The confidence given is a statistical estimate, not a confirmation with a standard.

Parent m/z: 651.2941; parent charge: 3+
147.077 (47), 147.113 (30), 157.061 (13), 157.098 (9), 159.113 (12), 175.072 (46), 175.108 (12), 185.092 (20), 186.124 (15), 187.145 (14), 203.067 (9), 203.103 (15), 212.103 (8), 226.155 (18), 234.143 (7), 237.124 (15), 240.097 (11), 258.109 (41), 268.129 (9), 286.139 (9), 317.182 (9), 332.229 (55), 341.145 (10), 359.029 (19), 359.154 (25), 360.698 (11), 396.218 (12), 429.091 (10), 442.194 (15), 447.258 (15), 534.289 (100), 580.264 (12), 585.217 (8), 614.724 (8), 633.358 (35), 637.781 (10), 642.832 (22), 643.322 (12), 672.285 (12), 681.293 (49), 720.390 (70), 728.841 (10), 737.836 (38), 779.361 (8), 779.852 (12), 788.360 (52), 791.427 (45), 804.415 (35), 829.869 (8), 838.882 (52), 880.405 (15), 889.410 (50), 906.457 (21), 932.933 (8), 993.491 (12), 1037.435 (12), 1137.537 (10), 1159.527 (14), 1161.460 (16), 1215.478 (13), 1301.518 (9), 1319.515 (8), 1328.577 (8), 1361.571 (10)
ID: SSTTTISDGSSDASVSDGKK plus a sodium ion in place of a proton (+21.982 Da), site not determined (90%)
Interpreted peaks: y5 = 534.289; y7 = 720.390; y3 = 332.229; y17^2 = 838.882; y16^2 = 788.360; y18^2 = 889.410; y14^2 = 681.293; a2 = 147.077; b2 = 175.072; y8 = 791.427; b3-H2O = 258.109; y15^2 = 737.836; y6 = 633.358; y1 = 147.113; b4-H2O = 359.154; y9 = 906.457; int TT-H2O = 185.092; b12 = 1161.460; y18-H2O^2 = 880.405; int TT = 203.103; y4 = 447.258; int GK = 186.124; b2-H2O = 157.061; y8^2 = 396.218; y16-NH3^2 = 779.852; int TT-CO = 175.108; y14-H2O^2 = 672.285; y10 = 993.491; y7^2 = 360.698; y12 = 1137.537; y14 = 1361.571; y13^2 = 637.781; int SD = 203.067; b14-H2O = 1301.518; y6^2 = 317.182; y17-H2O^2 = 829.869; y19^2 = 932.933; b14 = 1319.515; y16-H2O^2 = 779.361

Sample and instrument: Species of origin: Arabidopsis thaliana. Experimental condition: material: seedlings; time: 8 days growth, 6 h biotin labelling; medium: liquid medium; extract: streptavidin-purified biotinylated proteins, on-bead trypsin digest. The protein sample was treated with trypsin for digestion. Tandem mass spectra were obtained on Q Exactive Plus.